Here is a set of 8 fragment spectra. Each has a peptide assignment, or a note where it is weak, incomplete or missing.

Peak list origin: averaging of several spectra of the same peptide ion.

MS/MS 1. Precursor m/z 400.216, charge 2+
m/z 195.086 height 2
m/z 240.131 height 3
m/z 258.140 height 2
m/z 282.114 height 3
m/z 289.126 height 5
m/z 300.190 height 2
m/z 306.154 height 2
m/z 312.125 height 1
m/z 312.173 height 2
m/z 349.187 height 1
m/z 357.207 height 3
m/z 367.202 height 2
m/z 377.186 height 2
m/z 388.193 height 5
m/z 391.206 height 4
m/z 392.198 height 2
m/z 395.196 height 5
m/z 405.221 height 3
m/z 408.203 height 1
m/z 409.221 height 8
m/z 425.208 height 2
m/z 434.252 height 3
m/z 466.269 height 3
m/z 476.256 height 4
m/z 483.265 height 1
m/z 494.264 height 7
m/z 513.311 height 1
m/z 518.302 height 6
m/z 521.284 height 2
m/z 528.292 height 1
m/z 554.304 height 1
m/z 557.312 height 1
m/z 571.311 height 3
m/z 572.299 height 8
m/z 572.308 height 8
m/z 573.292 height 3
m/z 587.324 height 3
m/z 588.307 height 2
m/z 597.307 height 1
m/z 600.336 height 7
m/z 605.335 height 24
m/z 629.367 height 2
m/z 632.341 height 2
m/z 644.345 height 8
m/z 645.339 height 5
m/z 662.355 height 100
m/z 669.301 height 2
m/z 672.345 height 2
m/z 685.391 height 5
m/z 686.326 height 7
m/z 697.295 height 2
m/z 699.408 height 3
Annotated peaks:
195.086 → b(2)
240.131 → GSL-H2O internal
258.140 → GSL internal
282.114 → b(3)
289.126 → y(2)-NH3
300.190 → SLV internal
306.154 → y(2)
357.207 → GSLV internal
367.202 → a(4)
377.186 → b(4)-H2O
388.193 → y(3)-NH3
391.206 → parent-H2O++
395.196 → b(4)
405.221 → y(3)
466.269 → a(5)
476.256 → b(5)-H2O
494.264 → b(5)
518.302 → y(4)
587.324 → y(5)-H2O
588.307 → y(5)-NH3
605.335 → y(5)
644.345 → y(6)-H2O
645.339 → y(6)-H2O iso1
662.355 → y(6)
Matches:
1) HGSLVMR	0.99
PTMs: none; Order not fixed by the main ion series: M6-R7

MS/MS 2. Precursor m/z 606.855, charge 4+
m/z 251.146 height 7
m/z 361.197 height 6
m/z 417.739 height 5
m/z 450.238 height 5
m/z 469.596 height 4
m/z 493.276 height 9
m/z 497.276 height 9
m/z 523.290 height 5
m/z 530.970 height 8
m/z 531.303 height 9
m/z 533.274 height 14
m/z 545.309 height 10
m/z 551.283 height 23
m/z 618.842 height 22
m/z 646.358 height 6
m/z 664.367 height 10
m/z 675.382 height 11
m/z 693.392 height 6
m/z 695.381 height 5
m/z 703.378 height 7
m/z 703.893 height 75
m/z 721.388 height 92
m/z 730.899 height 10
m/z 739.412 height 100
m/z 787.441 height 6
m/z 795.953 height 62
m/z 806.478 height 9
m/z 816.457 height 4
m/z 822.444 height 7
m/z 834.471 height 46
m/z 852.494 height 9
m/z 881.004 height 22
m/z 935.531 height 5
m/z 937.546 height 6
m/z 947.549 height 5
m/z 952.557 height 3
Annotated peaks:
251.146 → b(2)
361.197 → b(8)++
417.739 → b(9)++
450.238 → b(5)
469.596 → y(12)+++
493.276 → y(13)+++
497.276 → y(4)
523.290 → a(6)
530.970 → y(14)+++
531.303 → y(14)+++ iso1
533.274 → b(6)-H2O
545.309 → y(9)++
551.283 → b(6)
618.842 → y(10)++
646.358 → b(7)-H2O
664.367 → b(7)
675.382 → y(11)++
693.392 → a(8)
695.381 → y(12)-NH3++
703.378 → b(8)-H2O
703.893 → y(12)++
721.388 → b(8)
730.899 → y(13)-NH3++
739.412 → y(13)++
787.441 → y(14)-NH3++
795.953 → y(14)++
806.478 → a(9)
816.457 → b(9)-H2O
822.444 → y(7)-NH3
834.471 → b(9)
852.494 → y(15)++
881.004 → y(16)++
935.531 → y(8)-NH3
937.546 → y(17)++
947.549 → b(10)
952.557 → y(8)
Matches:
1) HIAAGTLGILAGLFHLSVRPPQR	0.99
PTMs: none; Order not fixed by the main ion series: H1-I2, A3-G5, L16-R19, P20-R23

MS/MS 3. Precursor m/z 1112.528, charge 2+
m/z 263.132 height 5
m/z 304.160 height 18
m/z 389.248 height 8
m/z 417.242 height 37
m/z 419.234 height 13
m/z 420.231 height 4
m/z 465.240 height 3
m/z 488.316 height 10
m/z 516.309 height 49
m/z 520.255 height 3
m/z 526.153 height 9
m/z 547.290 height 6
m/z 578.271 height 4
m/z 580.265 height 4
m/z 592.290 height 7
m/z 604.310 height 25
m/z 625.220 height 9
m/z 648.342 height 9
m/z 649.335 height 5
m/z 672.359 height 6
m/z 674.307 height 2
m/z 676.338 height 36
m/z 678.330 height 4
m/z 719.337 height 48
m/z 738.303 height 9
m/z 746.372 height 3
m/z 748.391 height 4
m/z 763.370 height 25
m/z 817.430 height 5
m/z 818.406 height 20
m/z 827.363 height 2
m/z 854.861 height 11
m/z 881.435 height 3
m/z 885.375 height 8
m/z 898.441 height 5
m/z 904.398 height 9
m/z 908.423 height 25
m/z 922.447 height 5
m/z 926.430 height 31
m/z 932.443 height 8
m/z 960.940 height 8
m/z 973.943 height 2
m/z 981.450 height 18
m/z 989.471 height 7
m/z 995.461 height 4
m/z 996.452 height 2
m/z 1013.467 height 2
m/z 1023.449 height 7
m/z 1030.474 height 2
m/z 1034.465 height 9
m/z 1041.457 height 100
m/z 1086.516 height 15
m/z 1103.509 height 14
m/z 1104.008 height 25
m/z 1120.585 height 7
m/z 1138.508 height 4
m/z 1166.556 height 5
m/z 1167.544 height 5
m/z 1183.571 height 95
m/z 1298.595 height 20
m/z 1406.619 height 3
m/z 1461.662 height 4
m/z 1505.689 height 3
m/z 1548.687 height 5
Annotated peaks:
263.132 → y(2)
304.160 → b(3)
389.248 → a(4)
417.242 → b(4)
419.234 → y(3)
420.231 → y(3) iso1
465.240 → PPGNV internal
488.316 → a(5)
516.309 → b(5)
520.255 → FIVC(+57.02) internal
526.153 → C(+57.02)SYD internal
547.290 → y(4)
580.265 → PPGNVN(+0.98) internal
592.290 → y(11)++
604.310 → y(5)
648.342 → a(6)
649.335 → a(6) iso1
676.338 → b(6)
719.337 → y(6)
763.370 → b(7)
818.406 → y(7)
854.861 → y(15)++
898.441 → a(8)
904.398 → y(16)++
908.423 → b(8)-H2O
926.430 → b(8)
932.443 → y(8)
960.940 → y(17)++
981.450 → b(18)++
989.471 → y(9)
1013.467 → a(9)
1023.449 → b(9)-H2O
1034.465 → y(18)++
1041.457 → b(9)
1086.516 → y(10)
1103.509 → parent-H2O++
1104.008 → parent-NH3++
1138.508 → b(10)
1166.556 → y(11)-NH3
1167.544 → y(11)-NH3 iso1
1183.571 → y(11)
1298.595 → y(12)
1406.619 → b(13)
1461.662 → y(13)
1505.689 → b(14)
1548.687 → y(14)
Matches:
1) GVFIVC(+57.02)SYDPPGNVN(+0.98)GQRPF	0.99
PTMs: carbamidomethylation on C6 and deamidation on N15; Order not fixed by the main ion series: G1-V2, P19-F20

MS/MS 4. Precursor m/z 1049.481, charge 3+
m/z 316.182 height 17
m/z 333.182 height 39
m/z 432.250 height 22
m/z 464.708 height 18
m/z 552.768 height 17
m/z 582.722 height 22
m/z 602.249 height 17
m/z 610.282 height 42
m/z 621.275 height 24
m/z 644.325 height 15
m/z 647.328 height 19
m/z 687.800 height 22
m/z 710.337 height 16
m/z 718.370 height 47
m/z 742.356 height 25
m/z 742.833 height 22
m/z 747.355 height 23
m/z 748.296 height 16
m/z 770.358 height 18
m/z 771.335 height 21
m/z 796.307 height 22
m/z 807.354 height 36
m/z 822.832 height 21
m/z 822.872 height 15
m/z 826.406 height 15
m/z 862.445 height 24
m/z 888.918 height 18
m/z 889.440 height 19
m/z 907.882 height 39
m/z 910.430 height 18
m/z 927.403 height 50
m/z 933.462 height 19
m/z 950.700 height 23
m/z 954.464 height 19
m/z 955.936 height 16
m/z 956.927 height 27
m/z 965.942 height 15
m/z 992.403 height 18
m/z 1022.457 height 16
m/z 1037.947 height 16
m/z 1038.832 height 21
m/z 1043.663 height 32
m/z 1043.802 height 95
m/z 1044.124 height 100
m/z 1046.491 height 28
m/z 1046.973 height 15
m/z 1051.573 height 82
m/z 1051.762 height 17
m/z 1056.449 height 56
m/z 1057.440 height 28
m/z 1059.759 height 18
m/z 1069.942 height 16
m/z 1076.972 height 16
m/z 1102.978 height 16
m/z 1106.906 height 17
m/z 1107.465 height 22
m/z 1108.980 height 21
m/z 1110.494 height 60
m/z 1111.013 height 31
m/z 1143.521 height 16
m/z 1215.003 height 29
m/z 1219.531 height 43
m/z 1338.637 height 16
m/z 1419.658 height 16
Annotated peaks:
333.182 → y(3)
432.250 → y(4)
552.768 → y(12)++
610.282 → y(13)++
644.325 → y(6)-NH3
710.337 → y(15)++
718.370 → y(7)
742.833 → b(15)++
771.335 → b(16)++
796.307 → b(9)-H2O
822.872 → y(18)-H2O++
907.882 → b(19)++
927.403 → b(10)
933.462 → y(10)
1043.802 → parent-NH3+++
1044.124 → parent-NH3+++ iso1
1056.449 → b(11)
1057.440 → b(11) iso1
1107.465 → b(23)++
1110.494 → y(23)++
1111.013 → y(23)++ iso1
1215.003 → b(26)++
1219.531 → y(13)
1419.658 → y(15)
Matches:
1) HSSSGVDSGIEPSMLGADSLN(+0.98)GNAGSGQTVGTR	0.75
2) HSSSGVDSGIEPSMLGADSLNGN(+0.98)AGSGQTVGTR	0.10

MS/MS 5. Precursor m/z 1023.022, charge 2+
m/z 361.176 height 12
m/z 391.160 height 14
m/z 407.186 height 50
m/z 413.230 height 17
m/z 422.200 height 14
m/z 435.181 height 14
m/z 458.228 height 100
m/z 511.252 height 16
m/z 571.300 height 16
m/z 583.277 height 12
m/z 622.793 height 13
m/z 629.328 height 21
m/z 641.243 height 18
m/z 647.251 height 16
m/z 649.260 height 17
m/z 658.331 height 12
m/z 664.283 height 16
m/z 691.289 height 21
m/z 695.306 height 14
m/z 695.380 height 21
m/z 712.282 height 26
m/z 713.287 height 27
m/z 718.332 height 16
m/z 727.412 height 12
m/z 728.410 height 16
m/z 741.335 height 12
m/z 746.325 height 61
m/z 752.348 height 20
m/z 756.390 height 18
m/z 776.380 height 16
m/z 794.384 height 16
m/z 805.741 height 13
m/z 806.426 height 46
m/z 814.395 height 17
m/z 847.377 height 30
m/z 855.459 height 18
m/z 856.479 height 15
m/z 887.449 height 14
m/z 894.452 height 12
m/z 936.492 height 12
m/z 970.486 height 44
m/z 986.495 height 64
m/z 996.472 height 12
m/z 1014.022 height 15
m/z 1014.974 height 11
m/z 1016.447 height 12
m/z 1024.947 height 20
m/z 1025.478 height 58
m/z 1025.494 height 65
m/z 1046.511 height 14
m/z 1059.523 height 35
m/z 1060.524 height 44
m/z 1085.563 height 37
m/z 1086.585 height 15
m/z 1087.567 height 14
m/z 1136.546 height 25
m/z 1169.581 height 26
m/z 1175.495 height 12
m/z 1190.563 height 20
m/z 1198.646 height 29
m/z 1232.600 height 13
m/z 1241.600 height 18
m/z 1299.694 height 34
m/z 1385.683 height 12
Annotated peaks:
361.176 → y(3)
407.186 → a(4)
435.181 → b(4)
458.228 → y(4)
647.251 → b(6)
718.332 → a(7)
746.325 → b(7)
847.377 → b(8)
855.459 → y(8)
887.449 → y(16)++
986.495 → y(9)
1059.523 → b(10)
1060.524 → b(10) iso1
1085.563 → y(10)
1190.563 → b(11)
1198.646 → y(11)
1299.694 → y(12)
Matches:
1) GVDYPDVTLVMQVGLPADR	0.99
PTMs: none; Order not fixed by the main ion series: G1-D3, P5-D6, Q12-L15, A17-R19

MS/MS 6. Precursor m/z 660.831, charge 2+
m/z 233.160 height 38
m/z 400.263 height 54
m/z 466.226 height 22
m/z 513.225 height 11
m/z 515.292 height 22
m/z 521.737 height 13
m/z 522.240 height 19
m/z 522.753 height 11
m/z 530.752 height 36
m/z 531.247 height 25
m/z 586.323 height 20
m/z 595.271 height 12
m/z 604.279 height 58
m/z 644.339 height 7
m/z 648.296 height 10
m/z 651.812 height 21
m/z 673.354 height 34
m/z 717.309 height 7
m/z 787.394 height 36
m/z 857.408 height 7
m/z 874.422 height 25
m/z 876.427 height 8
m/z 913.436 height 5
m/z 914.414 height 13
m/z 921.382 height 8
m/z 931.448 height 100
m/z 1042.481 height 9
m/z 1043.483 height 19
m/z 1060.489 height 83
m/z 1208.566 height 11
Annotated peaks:
233.160 → a(2)
400.263 → y(3)
466.226 → y(9)++
515.292 → y(4)
521.737 → y(10)-H2O++
522.240 → y(10)-NH3++
530.752 → y(10)++
531.247 → y(10)++ iso1
586.323 → y(5)
595.271 → y(11)-H2O++
604.279 → y(11)++
648.296 → b(6)
651.812 → parent-H2O++
673.354 → y(6)
717.309 → b(7)-H2O
787.394 → y(7)
857.408 → y(8)-NH3
874.422 → y(8)
913.436 → y(9)-H2O
914.414 → y(9)-NH3
921.382 → b(9)
931.448 → y(9)
1042.481 → y(10)-H2O
1060.489 → y(10)
Matches:
1) LFEGSNSADKPR	0.99
PTMs: none; Order not fixed by the main ion series: K10-R12

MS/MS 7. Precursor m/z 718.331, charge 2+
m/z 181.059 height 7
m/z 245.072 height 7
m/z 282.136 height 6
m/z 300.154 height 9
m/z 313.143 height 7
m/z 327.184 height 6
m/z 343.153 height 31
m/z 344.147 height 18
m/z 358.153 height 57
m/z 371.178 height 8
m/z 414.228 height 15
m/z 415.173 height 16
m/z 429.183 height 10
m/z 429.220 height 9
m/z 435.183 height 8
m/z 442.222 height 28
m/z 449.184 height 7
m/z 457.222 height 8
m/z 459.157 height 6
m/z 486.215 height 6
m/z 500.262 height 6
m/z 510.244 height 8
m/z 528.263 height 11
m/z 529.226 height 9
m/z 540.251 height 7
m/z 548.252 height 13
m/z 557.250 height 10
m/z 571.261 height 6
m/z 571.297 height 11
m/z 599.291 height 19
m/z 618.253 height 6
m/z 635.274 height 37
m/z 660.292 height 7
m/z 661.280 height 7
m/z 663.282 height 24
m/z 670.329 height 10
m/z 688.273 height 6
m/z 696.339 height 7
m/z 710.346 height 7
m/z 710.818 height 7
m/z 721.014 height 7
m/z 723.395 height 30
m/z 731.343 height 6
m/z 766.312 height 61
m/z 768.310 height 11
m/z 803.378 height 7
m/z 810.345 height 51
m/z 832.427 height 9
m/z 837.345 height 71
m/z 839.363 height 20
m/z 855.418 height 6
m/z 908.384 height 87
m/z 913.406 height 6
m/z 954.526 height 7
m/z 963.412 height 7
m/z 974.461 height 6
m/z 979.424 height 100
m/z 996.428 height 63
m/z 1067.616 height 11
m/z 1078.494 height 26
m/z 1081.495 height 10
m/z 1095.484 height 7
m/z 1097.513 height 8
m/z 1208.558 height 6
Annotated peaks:
245.072 → DE internal
282.136 → EVA-H2O internal
300.154 → EVA internal
358.153 → b(3)
415.173 → DEVA internal
457.222 → b(4)
500.262 → a(5)
510.244 → b(5)-H2O
528.263 → b(5)
571.297 → a(6)
599.291 → b(6)
618.253 → y(5)-NH3
635.274 → y(5)
670.329 → b(7)
766.312 → y(6)
837.345 → y(7)
908.384 → y(8)
979.424 → y(9)
1078.494 → y(10)
Matches:
1) LDEVAAAMEAEMR	0.99
PTMs: none; Order not fixed by the main ion series: L1-E3, E9-R13

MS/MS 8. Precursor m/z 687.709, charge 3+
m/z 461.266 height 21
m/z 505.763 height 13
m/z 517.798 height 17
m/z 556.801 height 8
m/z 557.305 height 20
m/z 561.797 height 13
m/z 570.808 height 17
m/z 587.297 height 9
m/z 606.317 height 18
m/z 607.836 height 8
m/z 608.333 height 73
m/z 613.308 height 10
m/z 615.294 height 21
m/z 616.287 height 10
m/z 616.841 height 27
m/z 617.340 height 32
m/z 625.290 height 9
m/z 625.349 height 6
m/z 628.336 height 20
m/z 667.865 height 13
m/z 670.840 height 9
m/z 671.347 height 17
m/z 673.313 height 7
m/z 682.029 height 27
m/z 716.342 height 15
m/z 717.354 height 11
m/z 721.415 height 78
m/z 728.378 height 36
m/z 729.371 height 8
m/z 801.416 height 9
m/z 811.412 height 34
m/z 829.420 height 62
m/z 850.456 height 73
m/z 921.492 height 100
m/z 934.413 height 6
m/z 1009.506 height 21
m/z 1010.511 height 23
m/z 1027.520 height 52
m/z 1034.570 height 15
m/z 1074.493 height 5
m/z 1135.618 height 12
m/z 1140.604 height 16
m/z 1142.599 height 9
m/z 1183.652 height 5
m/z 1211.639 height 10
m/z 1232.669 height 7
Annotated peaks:
461.266 → y(4)
517.798 → y(9)++
561.797 → b(10)-H2O++
570.808 → b(10)++
587.297 → a(5)
606.317 → b(11)++
607.836 → y(11)-H2O++
608.333 → y(5)
615.294 → b(5)
616.287 → b(5) iso1
616.841 → y(11)++
617.340 → y(11)++ iso1
625.349 → PTLAEL internal
670.840 → b(12)++
682.029 → parent-NH3+++
721.415 → y(6)
728.378 → b(6)
729.371 → b(6) iso1
801.416 → a(7)
811.412 → b(7)-H2O
829.420 → b(7)
850.456 → y(7)
921.492 → y(8)
1009.506 → b(9)-H2O
1010.511 → b(9)-NH3
1027.520 → b(9)
1034.570 → y(9)
1135.618 → y(10)
1140.604 → b(10)
1183.652 → a(11)
1211.639 → b(11)
1232.669 → y(11)
Matches:
1) IKDEEITPTLAELFSNLK	0.99
PTMs: none; Order not fixed by the main ion series: I1-E5, S15-K18

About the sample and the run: The sample was sourced from Zea mays. The fragments were produced by CID.